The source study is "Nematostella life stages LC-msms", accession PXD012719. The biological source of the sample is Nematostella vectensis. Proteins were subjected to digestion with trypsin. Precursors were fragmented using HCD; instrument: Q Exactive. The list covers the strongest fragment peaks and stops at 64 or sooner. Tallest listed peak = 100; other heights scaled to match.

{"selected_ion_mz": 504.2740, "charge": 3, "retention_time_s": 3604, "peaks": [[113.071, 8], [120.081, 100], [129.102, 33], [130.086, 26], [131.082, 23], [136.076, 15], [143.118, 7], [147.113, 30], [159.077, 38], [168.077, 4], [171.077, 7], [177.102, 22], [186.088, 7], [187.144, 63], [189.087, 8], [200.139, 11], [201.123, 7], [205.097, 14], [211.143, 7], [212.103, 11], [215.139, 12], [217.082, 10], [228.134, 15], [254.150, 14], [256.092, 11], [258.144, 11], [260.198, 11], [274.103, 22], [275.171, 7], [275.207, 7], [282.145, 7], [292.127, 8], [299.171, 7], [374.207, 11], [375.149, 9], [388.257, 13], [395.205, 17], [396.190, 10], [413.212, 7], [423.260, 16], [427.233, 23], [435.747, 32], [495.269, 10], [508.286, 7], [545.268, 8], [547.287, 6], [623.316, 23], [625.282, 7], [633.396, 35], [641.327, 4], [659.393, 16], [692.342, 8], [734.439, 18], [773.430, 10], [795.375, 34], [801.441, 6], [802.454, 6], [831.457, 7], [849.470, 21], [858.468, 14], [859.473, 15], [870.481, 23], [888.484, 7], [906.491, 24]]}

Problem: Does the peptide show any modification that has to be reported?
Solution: No, nothing to report.

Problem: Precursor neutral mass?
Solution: The value is 1509.800 Da, the product of (m/z − 1.00728) and 3.

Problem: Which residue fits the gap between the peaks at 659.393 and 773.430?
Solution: For a gap of 114.037, the match is asparagine (N), with residue mass 114.043.

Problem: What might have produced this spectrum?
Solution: QGINLDPNGPVMKK, probability 99%

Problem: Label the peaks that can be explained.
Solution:
129.102 y1-H2O+
130.086 y1-NH3+
147.113 y1+
168.077 b2-H2O+
186.088 b2+
254.150 internal-GPV
275.207 y2+
282.145 b3-NH3+
299.171 b3+
395.205 b4-H2O+
396.190 b4-NH3+
413.212 b4+
427.233 y8-NH3++
435.747 y8++
508.286 b5-H2O+
623.316 b6-H2O+
641.327 b6+
659.393 y6+
773.430 y7+
870.481 y8+

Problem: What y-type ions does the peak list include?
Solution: y1, y2, y6, y7 and y8.